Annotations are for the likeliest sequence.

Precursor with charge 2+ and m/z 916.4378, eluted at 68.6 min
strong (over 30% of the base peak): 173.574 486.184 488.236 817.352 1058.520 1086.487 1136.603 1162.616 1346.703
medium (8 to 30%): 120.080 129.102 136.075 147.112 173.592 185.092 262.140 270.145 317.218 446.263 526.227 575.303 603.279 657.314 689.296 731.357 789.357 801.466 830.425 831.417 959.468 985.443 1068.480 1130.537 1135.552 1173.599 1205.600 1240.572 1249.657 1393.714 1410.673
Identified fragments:
- imm(F), 120.080
- b2, 185.092
- b5, 486.184
- y13²⁺, 731.357
- y10, 1162.616
- y11, 1249.657
- y12, 1346.703
Hits:
- PSADDPSPELLEFTSAR | very likely, 90%
PTMs: none
Chemical formula: C79H122N20O30
Monoisotopic mass: 1830.8636 Da
Bonds covered: 5 of 16
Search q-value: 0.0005
From protein: Laminin subunit alpha-2 (Lama2, Q60675)
Residues: 219-235
Species: Mus musculus
Neutral mass: 1830.861 Da
Order taken from the database: P1-S2, A3-D4, P8-R17

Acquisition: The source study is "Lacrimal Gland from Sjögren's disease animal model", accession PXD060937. The origin of the sample is Mus musculus. The digestion used trypsin. Tandem mass spectra were obtained on Orbitrap Fusion ETD by means of HCD fragmentation.